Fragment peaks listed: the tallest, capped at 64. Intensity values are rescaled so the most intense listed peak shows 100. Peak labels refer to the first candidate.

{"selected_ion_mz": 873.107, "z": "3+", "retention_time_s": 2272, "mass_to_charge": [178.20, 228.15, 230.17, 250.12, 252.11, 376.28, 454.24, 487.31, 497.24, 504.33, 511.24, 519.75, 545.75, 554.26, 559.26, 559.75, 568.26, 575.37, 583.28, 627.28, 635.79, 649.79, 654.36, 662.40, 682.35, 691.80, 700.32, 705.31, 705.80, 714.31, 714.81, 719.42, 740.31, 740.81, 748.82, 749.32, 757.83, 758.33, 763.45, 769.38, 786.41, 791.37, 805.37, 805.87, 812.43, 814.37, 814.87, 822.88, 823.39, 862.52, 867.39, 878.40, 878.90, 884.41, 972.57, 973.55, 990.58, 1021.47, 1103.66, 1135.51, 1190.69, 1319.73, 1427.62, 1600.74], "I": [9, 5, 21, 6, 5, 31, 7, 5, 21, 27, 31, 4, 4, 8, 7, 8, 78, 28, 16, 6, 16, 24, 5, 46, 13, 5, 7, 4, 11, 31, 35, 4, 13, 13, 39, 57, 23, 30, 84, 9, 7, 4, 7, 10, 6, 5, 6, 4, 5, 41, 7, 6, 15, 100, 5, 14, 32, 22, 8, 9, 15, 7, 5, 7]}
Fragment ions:
- 376.28: y1 +K[+229.1629]
- 504.33: y2 +Q
- 575.37: y3 +A
- 662.40: y4 +S
- 763.45: y5 +T
- 862.52: y6 +V
- 990.58: y7 +Q
- 1103.66: y8 +I
- 1190.69: y9 +S
- 1319.73: y10 +E
- 228.15: b2 +RA
- 454.24: b4 +PE
- 583.28: b5 +E
- 682.35: b6 +V
- 769.38: b7 +S
- 884.41: b8 +D
- 1021.47: b9 +H
- 511.24: b9^2
- 1135.51: b10 +N
- 568.26: b10^2
- 649.79: b11^2 +Y
- 1427.62: b12 +E
- 714.31: b12^2
- 757.83: b13^2 +S
- 814.37: b14^2 +I
- 878.40: b15^2 +Q
- 487.31: y2-NH3
- 972.57: y7-H2O
- 973.55: y7-NH3
- 867.39: b8-NH3
- 559.26: b10-H2O^2
- 559.75: b10-NH3^2
- 705.31: b12-H2O^2
- 705.80: b12-NH3^2
- 748.82: b13-H2O^2
- 805.37: b14-H2O^2
- 654.36: a6
- 252.11: int. HN
- 230.17: whole tag
- 714.81: b12^2 M+1
- 749.32: b13-H2O^2 M+1
- 758.33: b13^2 M+1
- 805.87: b14-H2O^2 M+1
- 814.87: b14^2 M+1
ID: RAPEEVSDHNYESIQVTSAQK[+229.1629] (0.99)
Formula: C108[13C]4H178N31[15N]O40 | Calculated mass: 2616.2983 Da | Intensity explained: 86% | Cleavages seen: 18 of 20 | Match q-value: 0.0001 | Protein's organism: Mus musculus | Precursor neutral mass: 2616.299 Da

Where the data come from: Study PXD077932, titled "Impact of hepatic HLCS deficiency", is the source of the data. The sample was sourced from Mus musculus. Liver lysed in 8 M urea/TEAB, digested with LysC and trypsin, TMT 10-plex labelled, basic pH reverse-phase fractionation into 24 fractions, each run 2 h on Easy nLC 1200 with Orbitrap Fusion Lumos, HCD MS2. Protease for the digest: trypsin. Instrument used: Orbitrap Fusion Lumos. Fragmentation used: HCD.